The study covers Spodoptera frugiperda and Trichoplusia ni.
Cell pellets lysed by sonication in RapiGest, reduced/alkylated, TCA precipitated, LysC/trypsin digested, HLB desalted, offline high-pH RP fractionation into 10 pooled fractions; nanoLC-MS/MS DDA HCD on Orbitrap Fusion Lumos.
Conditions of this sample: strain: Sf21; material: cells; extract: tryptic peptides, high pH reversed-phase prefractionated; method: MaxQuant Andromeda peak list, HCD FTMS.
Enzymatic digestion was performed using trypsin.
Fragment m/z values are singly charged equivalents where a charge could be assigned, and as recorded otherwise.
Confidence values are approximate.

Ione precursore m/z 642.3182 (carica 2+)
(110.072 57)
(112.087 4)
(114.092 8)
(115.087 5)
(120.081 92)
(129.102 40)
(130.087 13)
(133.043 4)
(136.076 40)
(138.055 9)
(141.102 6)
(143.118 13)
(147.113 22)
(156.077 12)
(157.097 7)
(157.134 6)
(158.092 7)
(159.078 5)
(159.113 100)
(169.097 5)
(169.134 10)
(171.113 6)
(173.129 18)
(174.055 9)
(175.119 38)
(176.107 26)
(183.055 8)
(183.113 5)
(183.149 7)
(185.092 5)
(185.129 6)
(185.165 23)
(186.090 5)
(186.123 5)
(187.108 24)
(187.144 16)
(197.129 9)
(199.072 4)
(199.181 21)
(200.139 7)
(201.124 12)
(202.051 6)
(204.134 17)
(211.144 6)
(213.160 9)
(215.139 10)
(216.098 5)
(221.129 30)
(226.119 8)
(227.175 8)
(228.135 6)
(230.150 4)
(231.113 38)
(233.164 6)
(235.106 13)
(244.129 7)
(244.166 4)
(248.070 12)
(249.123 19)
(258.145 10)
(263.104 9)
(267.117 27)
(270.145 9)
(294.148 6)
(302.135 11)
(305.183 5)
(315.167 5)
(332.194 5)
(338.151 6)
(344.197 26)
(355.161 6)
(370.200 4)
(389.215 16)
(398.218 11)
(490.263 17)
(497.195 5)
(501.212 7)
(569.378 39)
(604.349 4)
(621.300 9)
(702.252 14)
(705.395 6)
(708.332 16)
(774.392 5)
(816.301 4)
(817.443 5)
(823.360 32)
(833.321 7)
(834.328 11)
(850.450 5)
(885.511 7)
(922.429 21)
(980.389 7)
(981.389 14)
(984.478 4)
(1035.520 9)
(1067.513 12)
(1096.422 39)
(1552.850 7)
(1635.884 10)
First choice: FTLVDSMTGQGK
Reliability: 99%
Elemental formula: C55H90N14O19S | Calculated mass: 1282.6227 Da | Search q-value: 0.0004 | Neutral mass: 1282.622 Da | Stretches of unproven order: F1-T2
Ion assignments:
| m/z | ion |
|---|---|
| 120.081 | immonium F |
| 129.102 | y1-H2O |
| 231.113 | b2-H2O |
| 823.360 | y8 |
| 221.129 | a2 |
| 344.197 | b3-H2O |
| 187.108 | y2-NH3 |
| 147.113 | y1 |
| 922.429 | y9 |
| 249.123 | b2 |
| 490.263 | y5 |
| 204.134 | y2 |
| 708.332 | y7 |
| 389.215 | y4 |
| 130.087 | y1-NH3 |
| 302.135 | int VDS |
| 1035.520 | y10 |
| 621.300 | y6 |
| 186.123 | y2-H2O |
| 315.167 | y3-NH3 |
| 332.194 | y3 |